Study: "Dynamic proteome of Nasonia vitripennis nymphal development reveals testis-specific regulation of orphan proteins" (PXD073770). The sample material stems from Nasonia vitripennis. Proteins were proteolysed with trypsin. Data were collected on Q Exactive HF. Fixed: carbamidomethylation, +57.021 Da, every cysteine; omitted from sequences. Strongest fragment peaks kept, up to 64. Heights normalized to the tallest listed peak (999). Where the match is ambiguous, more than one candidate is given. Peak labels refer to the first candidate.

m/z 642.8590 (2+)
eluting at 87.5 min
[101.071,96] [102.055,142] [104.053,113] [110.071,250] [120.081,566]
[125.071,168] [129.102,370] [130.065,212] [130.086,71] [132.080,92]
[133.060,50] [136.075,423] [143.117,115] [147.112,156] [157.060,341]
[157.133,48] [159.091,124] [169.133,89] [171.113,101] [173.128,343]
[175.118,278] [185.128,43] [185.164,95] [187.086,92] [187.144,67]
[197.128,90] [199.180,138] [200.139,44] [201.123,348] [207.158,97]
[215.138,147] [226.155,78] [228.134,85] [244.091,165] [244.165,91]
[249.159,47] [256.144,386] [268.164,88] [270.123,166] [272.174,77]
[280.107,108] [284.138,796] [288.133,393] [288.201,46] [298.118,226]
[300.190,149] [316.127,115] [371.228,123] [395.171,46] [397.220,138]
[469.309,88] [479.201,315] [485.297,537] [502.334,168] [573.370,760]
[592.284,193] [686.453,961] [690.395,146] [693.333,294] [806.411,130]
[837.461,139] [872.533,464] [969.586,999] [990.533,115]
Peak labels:
102.055	a1
159.091	imm W
175.118	y1
288.133	a2
288.201	y2
298.118	b2-H2O
316.127	b2
395.171	b3-H2O
397.220	internal PWI
485.297	y8++
502.334	y4
573.370	y5
686.453	y6
872.533	y7
969.586	y8
Hits:
* EWPWIATILR | 99%
Mass error: +0.6 ppm
Protein match: Peptidase S1 domain-containing protein (100120125, A0A7M6US69)
Taxon: Nasonia vitripennis
Measured neutral mass: 1283.703 Da
Order not fixed by the main ion series: E1-W2, T7-I8